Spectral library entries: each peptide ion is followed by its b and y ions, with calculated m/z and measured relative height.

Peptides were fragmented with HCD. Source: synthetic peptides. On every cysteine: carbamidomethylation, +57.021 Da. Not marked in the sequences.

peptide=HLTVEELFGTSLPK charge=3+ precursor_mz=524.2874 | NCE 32
709.352	100 [b6]
602.351	86 [y6]
244.166	64 [y2]
749.419	64 [y7]
822.436	39 [b7]
580.309	32 [b5]
251.150	22 [b2]
451.266	18 [b4]
545.329	12 [y5]
375.213	9 [y7^2]
352.198	8 [b3]
444.282	7 [y4]
862.503	6 [y8]
147.113	6 [y1]
357.250	5 [y3]
355.179	3 [b6^2]
290.658	2 [b5^2]
991.546	2 [y9]
411.721	2 [b7^2]
664.348	1 [b12^2]
1026.526	1 [b9]
969.504	1 [b8]
431.755	1 [y8^2]
485.256	1 [b8^2]

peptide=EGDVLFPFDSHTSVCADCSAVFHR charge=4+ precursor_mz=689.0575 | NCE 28
698.304	100 [y18^3]
747.326	47 [y19^3]
1046.952	15 [y18^2]
302.098	13 [b3]
459.246	10 [y3]
716.384	7 [y6]
558.315	7 [y4]
401.167	7 [b4]
438.711	6 [y7^2]
629.352	6 [y5]
514.251	5 [b5]
876.414	5 [y7]
175.119	5 [y1]
611.758	4 [y10^2]
661.319	4 [b6]
924.891	4 [y16^2]
312.178	4 [y2]
785.021	4 [y20^3]
998.425	3 [y17^2]
665.953	3 [y17^3]
991.441	3 [y8]
755.332	3 [y13^2]
823.862	2 [y14^2]
867.378	2 [y15^2]
1062.479	2 [y9]
704.808	2 [y12^2]
1222.509	2 [y10]
358.696	1 [y6^2]
531.743	1 [y9^2]
1120.486	1 [y19^2]
578.588	1 [y15^3]
616.930	1 [y16^3]
315.180	1 [y5^2]
279.661	1 [y4^2]
1408.610	1 [y12]

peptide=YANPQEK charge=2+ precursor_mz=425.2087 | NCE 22
615.310	100 [y5]
235.108	58 [b2]
501.267	50 [y4]
686.347	36 [y6]
349.151	14 [b3]
308.158	8 [y5^2]
147.113	6 [y1]
276.155	3 [y2]

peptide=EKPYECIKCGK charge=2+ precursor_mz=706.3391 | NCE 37
1154.533	100 [y9]
364.165	88 [y3]
492.260	79 [y4]
577.770	73 [y9^2]
894.417	68 [y7]
1057.480	57 [y8]
765.375	54 [y6]
204.134	25 [y2]
529.244	23 [y8^2]
605.344	22 [y5]
147.113	12 [y1]
258.145	7 [b2]
641.818	7 [y10^2]

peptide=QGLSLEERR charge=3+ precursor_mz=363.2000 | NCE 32
395.214	100 [y6^2]
175.119	45 [y1]
230.635	35 [y3^2]
351.698	23 [y5^2]
480.267	19 [y8^2]
451.756	16 [y7^2]
166.114	15 [y2^2]
295.156	9 [y4^2]
331.220	5 [y2]
386.203	5 [b4]
457.241	4 [b8^2]
589.305	3 [y4]
460.263	3 [y3]
702.389	2 [y5]
789.421	2 [y6]
628.330	1 [b6]
186.087	1 [b2]

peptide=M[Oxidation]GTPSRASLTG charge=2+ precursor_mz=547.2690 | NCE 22
788.426	100 [y8]
509.753	55 [b10^2]
205.064	45 [b2]
917.451	44 [b9]
306.112	39 [b3]
177.087	36 [y2]
459.229	15 [b9^2]
804.367	10 [b8]
445.241	8 [y9^2]
889.474	6 [y9]
402.687	5 [b8^2]
394.717	4 [y8^2]
290.171	4 [y3]
946.495	3 [y10]
717.335	3 [b7]
646.298	1 [b6]
604.341	1 [y6]
691.373	1 [y7]
377.203	1 [y4]
448.240	1 [y5]
490.197	1 [b5]

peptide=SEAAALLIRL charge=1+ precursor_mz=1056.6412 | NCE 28
840.567	100 [y8]
925.547	66 [b9]
656.361	51 [b7]
543.277	44 [b6]
627.455	17 [y5]
430.193	17 [b5]

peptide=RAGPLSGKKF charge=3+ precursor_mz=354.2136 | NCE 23
285.167	100 [b3]
566.330	67 [y5]
495.304	22 [b5]
283.668	16 [y5^2]
479.298	15 [y4]
448.277	9 [b9^2]
294.181	9 [y2]
679.414	8 [y6]
382.220	8 [b4]
191.614	8 [b4^2]
291.672	5 [b6^2]
166.086	5 [y1]
767.452	3 [b8]
240.152	2 [y4^2]
422.276	2 [y3]
582.336	2 [b6]
639.357	2 [b7]
248.156	1 [b5^2]
388.737	1 [y7^2]
384.230	1 [b8^2]
228.146	1 [b2]
417.248	1 [y8^2]
833.488	1 [y8]

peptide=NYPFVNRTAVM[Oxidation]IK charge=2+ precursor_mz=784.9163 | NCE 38
147.113	100 [y1]
646.363	91 [y11^2]
1291.719	66 [y11]
260.197	65 [y2]
375.166	43 [b3]
278.114	36 [b2]
407.232	31 [y3]
1162.600	30 [b10]
1194.666	25 [y10]
948.530	16 [y8]
1047.598	11 [y9]
1309.636	11 [b11]
597.837	9 [y10^2]
727.895	8 [y12^2]

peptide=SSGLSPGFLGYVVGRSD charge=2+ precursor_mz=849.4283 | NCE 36
1266.648	100 [y12]
852.421	74 [y8]
965.505	41 [y9]
434.199	31 [y4]
232.093	30 [b3]
1353.680	28 [y13]
632.336	26 [y6]
533.268	26 [y5]
1169.595	26 [y11]
795.400	16 [y7]
1112.573	13 [y10]
345.177	9 [b4]
175.071	7 [b2]
432.209	7 [b5]
633.828	6 [y12^2]
377.178	5 [y3]
221.077	2 [y2]
733.352	1 [b8]
677.344	1 [y13^2]
1523.785	1 [y15]
1466.764	1 [y14]
846.436	1 [b9]
586.283	1 [b7]
483.256	1 [y9^2]
1066.520	1 [b11]